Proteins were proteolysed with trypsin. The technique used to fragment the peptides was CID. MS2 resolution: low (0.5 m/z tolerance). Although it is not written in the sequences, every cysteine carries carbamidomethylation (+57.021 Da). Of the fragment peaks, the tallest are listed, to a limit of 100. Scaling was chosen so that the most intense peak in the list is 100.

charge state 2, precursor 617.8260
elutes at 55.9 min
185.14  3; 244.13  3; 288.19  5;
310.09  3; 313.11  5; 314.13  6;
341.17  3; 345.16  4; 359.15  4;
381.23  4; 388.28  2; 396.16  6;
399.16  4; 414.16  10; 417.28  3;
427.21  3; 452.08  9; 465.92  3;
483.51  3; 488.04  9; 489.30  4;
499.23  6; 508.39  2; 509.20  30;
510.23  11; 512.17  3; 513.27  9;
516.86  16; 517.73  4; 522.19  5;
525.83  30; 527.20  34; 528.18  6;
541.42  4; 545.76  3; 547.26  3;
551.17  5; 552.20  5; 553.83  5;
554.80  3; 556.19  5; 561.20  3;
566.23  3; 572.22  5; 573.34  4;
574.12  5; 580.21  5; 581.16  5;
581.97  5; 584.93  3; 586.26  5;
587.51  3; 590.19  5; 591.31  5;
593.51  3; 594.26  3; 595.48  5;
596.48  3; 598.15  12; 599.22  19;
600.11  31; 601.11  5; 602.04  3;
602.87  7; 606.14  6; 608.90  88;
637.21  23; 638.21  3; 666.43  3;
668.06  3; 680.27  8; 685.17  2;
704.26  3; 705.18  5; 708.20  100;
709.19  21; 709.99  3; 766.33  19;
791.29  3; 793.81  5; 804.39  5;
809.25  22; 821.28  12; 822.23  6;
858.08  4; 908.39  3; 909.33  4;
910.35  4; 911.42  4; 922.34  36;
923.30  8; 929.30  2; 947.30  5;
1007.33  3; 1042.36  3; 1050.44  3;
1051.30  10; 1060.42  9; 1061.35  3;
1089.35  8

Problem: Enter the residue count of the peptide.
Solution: Residues: 11.

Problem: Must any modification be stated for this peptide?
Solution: Yes, the peptide is modified: dioxidation on M8.

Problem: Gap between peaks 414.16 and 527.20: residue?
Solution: The difference is 113.04, which corresponds to leucine or isoleucine (L/I), residue mass 113.08.

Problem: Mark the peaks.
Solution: {"288.19": "y2", "313.11": "b3", "359.15": "y3", "396.16": "b4-18", "414.16": "b4", "509.20": "b5-18", "516.86": "y9-18^2", "522.19": "y4", "525.83": "y9^2", "527.20": "b5", "528.18": "b5+i", "580.21": "b6-18", "598.15": "b6", "608.90": "p-18^2", "637.21": "y5", "638.21": "y5+i", "708.20": "y6", "709.19": "y6+i", "821.28": "y7", "822.23": "y7+i", "922.34": "y8", "923.30": "y8+i", "929.30": "b9-18", "947.30": "b9", "1042.36": "b10-18", "1050.44": "y9", "1060.42": "b10", "1061.35": "b10+i"}

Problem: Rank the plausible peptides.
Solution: LAQTIADM[Dioxidation]ALR
Confidence: very likely, 90%